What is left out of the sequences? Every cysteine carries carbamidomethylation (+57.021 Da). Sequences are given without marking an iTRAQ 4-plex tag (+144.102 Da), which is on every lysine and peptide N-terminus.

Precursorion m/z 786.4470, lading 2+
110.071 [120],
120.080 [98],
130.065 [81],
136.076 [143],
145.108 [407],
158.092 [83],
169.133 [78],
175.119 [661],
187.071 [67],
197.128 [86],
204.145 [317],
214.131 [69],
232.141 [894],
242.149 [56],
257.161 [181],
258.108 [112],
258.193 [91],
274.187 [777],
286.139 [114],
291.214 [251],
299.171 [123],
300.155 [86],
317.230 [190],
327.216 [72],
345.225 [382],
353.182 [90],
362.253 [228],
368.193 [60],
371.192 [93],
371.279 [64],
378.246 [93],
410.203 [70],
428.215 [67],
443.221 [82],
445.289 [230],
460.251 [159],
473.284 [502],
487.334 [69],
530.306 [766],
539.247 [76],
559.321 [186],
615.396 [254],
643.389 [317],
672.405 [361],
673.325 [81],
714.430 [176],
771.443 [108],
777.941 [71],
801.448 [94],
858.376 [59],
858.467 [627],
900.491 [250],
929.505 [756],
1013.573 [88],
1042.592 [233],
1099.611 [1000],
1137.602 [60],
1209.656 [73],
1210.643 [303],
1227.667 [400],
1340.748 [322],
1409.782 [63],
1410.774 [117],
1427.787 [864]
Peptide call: SLQGLAGEIVGEVR (confidence 0.99)
PTMs: only the fixed ones | Chemical formula: C65[13C]3H118N19[15N]O22 | Mass error: -0.4 ppm | Bond coverage: 12 of 13 | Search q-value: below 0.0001 | Protein match: Regulator of microtubule dynamics protein 3 (Rmdn3, Q3UJU9) | Residues: 114-127 | Organism: Mus musculus | Order not fixed by the main ion series: G11-E12
Ions assigned:
y1: 175.119
y2: 274.187
y4: 460.251
y5: 559.321
y6: 672.405
y7: 801.448
y8: 858.467
y9: 929.505
y10: 1042.592
y11: 1099.611
y12: 1227.667
y13: 1340.748
b1: 232.141
b2: 345.225
b3: 473.284
b4: 530.306
b5: 643.389
b6: 714.430
b7: 771.443
b8: 900.491
b9: 1013.573
y1-NH3: 158.092
y2-NH3: 257.161
y4-NH3: 443.221
y12-H2O: 1209.656
y12-NH3: 1210.643
b2-H2O: 327.216
a1: 204.145
a2: 317.230
a3: 445.289
a5: 615.396
precursor-NH3^2+: 777.941
int. GE: 187.071
int. LQ: 242.149
int. AGE: 258.108
int. VGE: 286.139
int. LQG: 299.171
int. GEI: 300.155
int. LAGE: 371.192
cleaved tag: 145.108

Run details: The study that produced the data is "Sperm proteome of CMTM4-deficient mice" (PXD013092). This one is from Mus musculus. The sample: material: sperm; itraq mix: Cmtm4 knockout and wild type. Proteins were proteolysed with trypsin. MS/MS acquired on Q Exactive.